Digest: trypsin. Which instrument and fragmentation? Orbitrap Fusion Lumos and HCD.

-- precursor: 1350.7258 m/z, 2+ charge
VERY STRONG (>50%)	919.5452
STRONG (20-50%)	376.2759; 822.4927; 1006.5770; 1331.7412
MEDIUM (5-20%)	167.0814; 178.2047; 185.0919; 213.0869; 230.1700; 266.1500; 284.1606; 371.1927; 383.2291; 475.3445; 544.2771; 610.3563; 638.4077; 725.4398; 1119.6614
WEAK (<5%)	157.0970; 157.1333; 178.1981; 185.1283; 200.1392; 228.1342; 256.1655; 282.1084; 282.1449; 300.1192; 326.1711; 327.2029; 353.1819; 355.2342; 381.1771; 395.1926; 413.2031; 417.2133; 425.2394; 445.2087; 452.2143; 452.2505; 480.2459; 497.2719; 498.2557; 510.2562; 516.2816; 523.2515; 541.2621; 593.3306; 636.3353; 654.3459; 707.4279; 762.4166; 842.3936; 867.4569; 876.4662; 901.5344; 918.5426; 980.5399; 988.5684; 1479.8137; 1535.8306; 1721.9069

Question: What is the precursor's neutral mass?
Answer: Evaluating 2 × (m/z − 1.00728) gives 2699.437 Da.

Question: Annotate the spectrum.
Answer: 376.28 y1+; 475.34 y2+; 638.41 y3+; 725.44 y4+; 822.49 y5+; 919.55 y6+; 1006.58 y7+; 1119.66 y8+; 1331.74 y10+; 1535.83 y12+; 185.13 b2+; 256.17 b3+; 371.19 b4+; 654.35 b7+; 867.46 b9+; 980.54 b10+; 707.43 y4-H2O+; 901.53 y6-H2O+; 988.57 y7-H2O+; 353.18 b4-H2O+; 636.34 b7-H2O+; 157.13 a2+; 157.10 int PS-CO; 167.08 int PS-H2O; 185.09 int PS; 200.14 int NL-CO; 213.09 int DP; 228.13 int NL; 266.15 int PSV-H2O; 282.11 int DPS-H2O; 282.14 int SPP; 284.16 int PSV; 300.12 int DPS; 326.17 int PDI; 327.20 int VNL; 383.23 int PSVV; 413.20 int PDIS; 445.21 int PPSY; 497.27 int PSVVN; 510.26 int PDISP; 544.28 int PPSYV; 610.36 int PSVVNL; 230.17 tag ion

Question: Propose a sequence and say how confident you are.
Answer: LAADPSVVNLGQGFPDISPPSYVK[+229.1629] (99%)

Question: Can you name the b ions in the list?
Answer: b2, b3, b4, b7, b9 and b10.